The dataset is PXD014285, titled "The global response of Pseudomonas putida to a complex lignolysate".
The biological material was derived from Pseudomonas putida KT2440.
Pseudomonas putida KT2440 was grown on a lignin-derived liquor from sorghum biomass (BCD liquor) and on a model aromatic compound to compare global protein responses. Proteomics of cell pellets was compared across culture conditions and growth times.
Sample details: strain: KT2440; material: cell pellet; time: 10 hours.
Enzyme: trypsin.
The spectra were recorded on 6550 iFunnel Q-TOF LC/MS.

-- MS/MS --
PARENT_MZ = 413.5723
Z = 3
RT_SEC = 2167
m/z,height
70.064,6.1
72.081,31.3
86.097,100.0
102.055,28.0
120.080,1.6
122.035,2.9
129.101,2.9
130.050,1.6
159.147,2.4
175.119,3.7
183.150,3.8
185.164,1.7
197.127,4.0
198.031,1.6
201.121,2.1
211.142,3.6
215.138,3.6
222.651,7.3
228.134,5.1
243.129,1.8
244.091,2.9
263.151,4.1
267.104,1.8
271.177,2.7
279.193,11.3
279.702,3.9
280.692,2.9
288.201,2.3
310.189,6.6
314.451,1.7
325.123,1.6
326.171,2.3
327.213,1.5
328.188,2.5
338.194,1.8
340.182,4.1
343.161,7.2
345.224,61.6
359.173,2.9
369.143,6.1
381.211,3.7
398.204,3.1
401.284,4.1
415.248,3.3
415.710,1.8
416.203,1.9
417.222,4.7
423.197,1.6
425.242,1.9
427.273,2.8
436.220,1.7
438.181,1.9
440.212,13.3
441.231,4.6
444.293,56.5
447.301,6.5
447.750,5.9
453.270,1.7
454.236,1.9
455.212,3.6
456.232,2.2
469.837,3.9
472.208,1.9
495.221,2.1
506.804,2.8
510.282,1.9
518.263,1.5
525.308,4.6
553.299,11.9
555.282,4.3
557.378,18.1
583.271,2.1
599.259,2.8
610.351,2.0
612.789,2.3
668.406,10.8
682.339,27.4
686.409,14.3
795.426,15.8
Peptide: VQDPLEIVGLR 99%
Modified residues: none; Calculated mass: 1237.7030 Da; Intensity explained: 75%; Backbone bonds with an ion: 9 of 10; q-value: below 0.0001; Stretches of unproven order: V1-Q2
Fragment assignments:
| m/z | ion |
|---|---|
| 86.10 | immonium L/I |
| 345.22 | y3 |
| 444.29 | y4 |
| 72.08 | immonium V |
| 102.06 | immonium E |
| 682.34 | b6 |
| 557.38 | y5 |
| 795.43 | b7 |
| 686.41 | y6 |
| 440.21 | b4 |
| 553.30 | b5 |
| 279.19 | y5 2+ |
| 668.41 | y6-H2O |
| 222.65 | y4 2+ |
| 343.16 | b3 |
| 70.06 | immonium P |
| 228.13 | b2 |
| 183.15 | internal PL-CO |
| 175.12 | y1 |
| 211.14 | internal PL |
| 455.21 | internal DPLE |
| 244.09 | internal QD |
| 427.27 | y4-NH3 |
| 271.18 | y2-NH3 |
| 288.20 | y2 |
| 326.17 | internal DPL |
| 453.27 | internal PLEI |
| 327.21 | y3-H2O |